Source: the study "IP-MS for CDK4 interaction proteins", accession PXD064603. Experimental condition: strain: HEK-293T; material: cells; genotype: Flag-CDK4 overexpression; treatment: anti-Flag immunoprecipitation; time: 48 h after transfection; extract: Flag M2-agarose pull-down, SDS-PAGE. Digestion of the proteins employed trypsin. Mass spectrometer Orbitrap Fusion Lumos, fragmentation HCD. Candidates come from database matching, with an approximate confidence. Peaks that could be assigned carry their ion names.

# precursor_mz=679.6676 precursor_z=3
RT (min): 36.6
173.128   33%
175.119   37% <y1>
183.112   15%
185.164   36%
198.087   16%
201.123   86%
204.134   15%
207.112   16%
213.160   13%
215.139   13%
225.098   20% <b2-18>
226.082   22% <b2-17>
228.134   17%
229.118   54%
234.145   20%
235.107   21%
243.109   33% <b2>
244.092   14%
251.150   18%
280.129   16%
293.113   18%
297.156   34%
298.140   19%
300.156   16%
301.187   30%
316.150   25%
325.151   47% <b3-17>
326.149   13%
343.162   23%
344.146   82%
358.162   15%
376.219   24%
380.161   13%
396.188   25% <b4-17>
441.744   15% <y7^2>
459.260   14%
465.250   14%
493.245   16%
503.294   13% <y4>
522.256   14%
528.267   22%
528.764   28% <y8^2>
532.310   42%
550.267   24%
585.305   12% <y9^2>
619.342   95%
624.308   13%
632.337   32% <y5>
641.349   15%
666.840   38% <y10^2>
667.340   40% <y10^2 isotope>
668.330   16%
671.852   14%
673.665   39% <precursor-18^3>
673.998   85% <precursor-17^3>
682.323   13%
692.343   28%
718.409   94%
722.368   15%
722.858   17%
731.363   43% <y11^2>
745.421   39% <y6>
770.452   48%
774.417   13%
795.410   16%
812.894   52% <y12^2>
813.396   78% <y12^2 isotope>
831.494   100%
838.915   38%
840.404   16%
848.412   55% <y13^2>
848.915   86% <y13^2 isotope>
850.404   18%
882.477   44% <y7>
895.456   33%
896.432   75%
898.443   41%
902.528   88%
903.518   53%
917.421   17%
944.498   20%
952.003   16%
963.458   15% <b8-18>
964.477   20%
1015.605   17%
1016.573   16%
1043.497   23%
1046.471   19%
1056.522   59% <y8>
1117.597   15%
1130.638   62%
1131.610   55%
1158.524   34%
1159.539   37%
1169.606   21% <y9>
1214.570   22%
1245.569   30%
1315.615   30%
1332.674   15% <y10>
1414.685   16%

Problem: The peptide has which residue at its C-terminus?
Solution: Arginine [R].

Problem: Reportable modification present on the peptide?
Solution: Yes, it carries propionamide on C9.

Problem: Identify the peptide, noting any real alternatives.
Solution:
1. QNVAYEYLC[+71.0371]HLEEAKR (90%)

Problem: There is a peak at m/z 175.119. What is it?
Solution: That's y1 at m/z 175.119, in other words the last residue (R), charge 1+.

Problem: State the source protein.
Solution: Ras GTPase-activating-like protein IQGAP1 (IQGAP1, P46940), residues 37 to 52.

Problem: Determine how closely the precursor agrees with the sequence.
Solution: Calculation gives m/z 679.6668, hence an error of +1.2 ppm.